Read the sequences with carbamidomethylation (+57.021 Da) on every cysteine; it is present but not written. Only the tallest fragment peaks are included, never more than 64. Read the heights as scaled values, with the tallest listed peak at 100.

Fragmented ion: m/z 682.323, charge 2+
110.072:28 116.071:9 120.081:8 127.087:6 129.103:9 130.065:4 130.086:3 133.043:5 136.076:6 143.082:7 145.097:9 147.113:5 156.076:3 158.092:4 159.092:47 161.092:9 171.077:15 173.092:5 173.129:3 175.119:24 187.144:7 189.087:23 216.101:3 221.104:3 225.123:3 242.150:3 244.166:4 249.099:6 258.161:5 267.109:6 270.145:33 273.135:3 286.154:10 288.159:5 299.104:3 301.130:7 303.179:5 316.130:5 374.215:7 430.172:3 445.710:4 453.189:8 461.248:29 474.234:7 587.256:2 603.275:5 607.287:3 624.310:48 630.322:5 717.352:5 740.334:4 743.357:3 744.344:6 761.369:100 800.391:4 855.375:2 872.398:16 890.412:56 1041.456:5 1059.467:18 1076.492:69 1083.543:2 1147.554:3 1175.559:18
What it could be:
- STVWEHYSAQR (prob. 0.99)
PTMs: none
Calculated monoisotopic mass: 1362.6317 Da
Explained intensity: 83%
Bonds covered: 9 of 10
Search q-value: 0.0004
Residues the ladder does not order: S1-T2
Fragment assignments: Imm-H at 110.07 | Imm-Y at 136.08 | y1-NH3 at 158.09 | Imm-W at 159.09 | a2 at 161.09 | b2-H2O at 171.08 | y1 at 175.12 | b2 at 189.09 | internal EH-H2O at 249.10 | internal EH at 267.11 | b3-H2O at 270.15 | internal HY-CO at 273.14 | y2-NH3 at 286.15 | b3 at 288.16 | internal HY at 301.13 | y2 at 303.18 | internal WE at 316.13 | y3 at 374.22 | internal EHY at 430.17 | y7^2+ at 445.71 | internal WEH at 453.19 | y4 at 461.25 | b4 at 474.23 | b5 at 603.28 | y5-NH3 at 607.29 | y5 at 624.31 | b6 at 740.33 | y6-H2O at 743.36 | y6-NH3 at 744.34 | y6 at 761.37 | y7-H2O at 872.40 | y7 at 890.41 | y8-NH3 at 1059.47 | y8 at 1076.49 | y9 at 1175.56

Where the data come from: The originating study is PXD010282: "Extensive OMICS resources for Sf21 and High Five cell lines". Organisms in this study: Spodoptera frugiperda and Trichoplusia ni. Sample details: strain: Sf21; material: cells; extract: tryptic peptides, high pH reversed-phase prefractionated; method: MaxQuant Andromeda peak list, HCD FTMS. Enzyme used for proteolysis: trypsin. Processing: isotope clusters collapsed and converted to charge 1; other peaks left as measured.